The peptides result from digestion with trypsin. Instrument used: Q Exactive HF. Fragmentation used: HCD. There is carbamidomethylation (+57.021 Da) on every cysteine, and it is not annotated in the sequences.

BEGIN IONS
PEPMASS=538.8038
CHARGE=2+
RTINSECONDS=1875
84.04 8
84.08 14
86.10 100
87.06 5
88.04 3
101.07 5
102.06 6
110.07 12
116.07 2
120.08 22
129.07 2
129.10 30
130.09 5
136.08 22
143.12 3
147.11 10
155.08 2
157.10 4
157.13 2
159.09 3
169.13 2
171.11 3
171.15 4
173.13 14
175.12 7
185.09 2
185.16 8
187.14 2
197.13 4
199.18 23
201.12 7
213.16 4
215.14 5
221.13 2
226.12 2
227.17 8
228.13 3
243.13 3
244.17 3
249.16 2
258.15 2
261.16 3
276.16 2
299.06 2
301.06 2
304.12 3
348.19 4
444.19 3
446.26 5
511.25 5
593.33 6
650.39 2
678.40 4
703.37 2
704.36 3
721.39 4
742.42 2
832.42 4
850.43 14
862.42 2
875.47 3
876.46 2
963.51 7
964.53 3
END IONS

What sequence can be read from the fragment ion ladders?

At charge 2+, a precursor m/z of 538.8038 gives a neutral mass of 1075.593 Da.

y ions read from the C-terminal end; the starting point is water plus a proton (19.018):
y1 147.11: +128.09 = K
y2 276.16: +129.05 = E
y4 446.26: +170.10 = a gap that fits A + V, or G + L/I (order open)
y5 593.33: +147.07 = F
y6 721.39: +128.06 = Q
y7 850.43: +129.04 = E
y8 963.51: +113.08 = L/I
What remains between the final y ion and the whole peptide (MH+)? 113.09 = L/I

Partial sequence: LLEQF<170.10>EK. I and L are not distinguished.

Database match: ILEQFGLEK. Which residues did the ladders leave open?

170.10 Da is GL, whose residues add up to 170.106.
The peptide's calculated mass is 1075.591 Da.

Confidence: 99%
Peak identities: [(147.11, "y1"), (276.16, "y2"), (446.26, "y4"), (593.33, "y5"), (721.39, "y6"), (850.43, "y7"), (963.51, "y8"), (227.17, "b2"), (129.10, "y1-H2O"), (130.09, "y1-NH3"), (258.15, "y2-H2O"), (703.37, "y6-H2O"), (704.36, "y6-NH3"), (832.42, "y7-H2O"), (199.18, "a2"), (143.12, "internal-GL-CO"), (171.11, "internal-GL"), (215.14, "internal-LE-CO"), (243.13, "internal-LE"), (84.04, "imm. E-H2O"), (84.08, "imm. K-NH3"), (86.10, "imm. L/I"), (101.07, "imm. Q"), (102.06, "imm. E"), (120.08, "imm. F")]